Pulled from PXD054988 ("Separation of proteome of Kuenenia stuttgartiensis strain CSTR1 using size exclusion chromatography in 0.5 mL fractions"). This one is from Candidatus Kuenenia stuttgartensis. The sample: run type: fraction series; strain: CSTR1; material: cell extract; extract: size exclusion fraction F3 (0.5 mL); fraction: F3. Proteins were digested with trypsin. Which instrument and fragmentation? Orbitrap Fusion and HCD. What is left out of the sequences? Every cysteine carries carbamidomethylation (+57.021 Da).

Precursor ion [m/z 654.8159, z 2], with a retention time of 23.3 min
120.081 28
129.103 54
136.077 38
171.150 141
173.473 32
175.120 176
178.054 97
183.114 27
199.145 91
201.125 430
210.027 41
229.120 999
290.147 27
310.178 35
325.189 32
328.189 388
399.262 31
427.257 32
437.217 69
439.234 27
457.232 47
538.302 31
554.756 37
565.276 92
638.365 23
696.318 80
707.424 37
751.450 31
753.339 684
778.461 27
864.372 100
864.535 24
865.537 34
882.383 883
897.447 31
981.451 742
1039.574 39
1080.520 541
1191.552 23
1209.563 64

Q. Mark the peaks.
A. y1 +R = 175.12 | y2 +D = 290.15 | y3 +F = 437.22 | y4 +Q = 565.28 | y5 +M = 696.32 | y6 +G = 753.34 | y7 +E = 882.38 | y8 +V = 981.45 | y9 +V = 1080.52 | y10 +E = 1209.56 | b2 +VE = 229.12 | b3 +V = 328.19 | b4 +V = 427.26 | y7-H2O = 864.37 | y10-H2O = 1191.55 | b3-H2O = 310.18 | a2 = 201.13 | a4 = 399.26 | VV-CO internal = 171.15 | VV internal = 199.15 | EVVE internal = 457.23 | Imm-F = 120.08

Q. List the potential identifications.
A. VEVVEGMQFDR (almost certain, 99%)